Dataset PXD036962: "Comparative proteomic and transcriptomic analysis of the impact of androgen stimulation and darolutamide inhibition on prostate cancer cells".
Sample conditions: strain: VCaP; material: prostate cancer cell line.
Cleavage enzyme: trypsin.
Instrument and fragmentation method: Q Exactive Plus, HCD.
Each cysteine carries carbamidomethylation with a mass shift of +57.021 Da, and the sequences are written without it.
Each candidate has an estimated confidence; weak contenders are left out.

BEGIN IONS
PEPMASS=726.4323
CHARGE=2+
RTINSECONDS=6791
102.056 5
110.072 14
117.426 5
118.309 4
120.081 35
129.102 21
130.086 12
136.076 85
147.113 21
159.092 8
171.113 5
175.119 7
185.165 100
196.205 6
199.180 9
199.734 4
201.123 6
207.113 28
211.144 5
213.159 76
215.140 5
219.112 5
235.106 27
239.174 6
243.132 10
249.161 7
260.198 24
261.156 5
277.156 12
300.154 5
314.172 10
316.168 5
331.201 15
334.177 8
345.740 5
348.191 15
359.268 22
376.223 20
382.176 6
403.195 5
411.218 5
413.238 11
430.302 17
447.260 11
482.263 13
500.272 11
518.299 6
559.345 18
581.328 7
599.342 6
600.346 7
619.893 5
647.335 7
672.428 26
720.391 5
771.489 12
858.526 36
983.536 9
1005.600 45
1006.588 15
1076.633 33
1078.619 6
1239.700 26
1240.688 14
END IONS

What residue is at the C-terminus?
Lysine (K)

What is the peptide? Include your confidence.
#1 VLYAFSVLEAVLK (firm)

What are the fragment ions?
- a2, 185.165
- imm Y, 136.076
- b2, 213.159
- y9, 1005.600
- y8, 858.526
- imm F, 120.081
- y10, 1076.633
- internal-YA-CO, 207.113
- internal-YA, 235.106
- y6, 672.428
- y11, 1239.700
- y2, 260.198
- y3, 359.268
- y1-H2O, 129.102
- y1, 147.113
- b3, 376.223
- y5, 559.345
- y4, 430.302
- internal-LYA, 348.191
- y1-NH3, 130.086
- internal-LY, 277.156
- y7, 771.489
- internal-VLEA, 413.238
- b4, 447.260
- internal-LE, 243.132
- internal-LEA, 314.172
- internal-FSV, 334.177
- internal-LY-CO, 249.161
- internal-YAF, 382.176
- internal-LE-CO, 215.140
- internal-AV, 171.113
- internal-EAV, 300.154
- internal-AF, 219.112
- imm E, 102.056

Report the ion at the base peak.
Identity of m/z 185.165: a2 - the first 2 residues (VL), charge 1+, minus CO.

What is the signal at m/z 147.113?
The peak at m/z 147.113 is y1: the last residue (K), charge 1+.

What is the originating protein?
Protein DOP1B (DOP1B, Q9Y3R5), residues 1240 to 1252.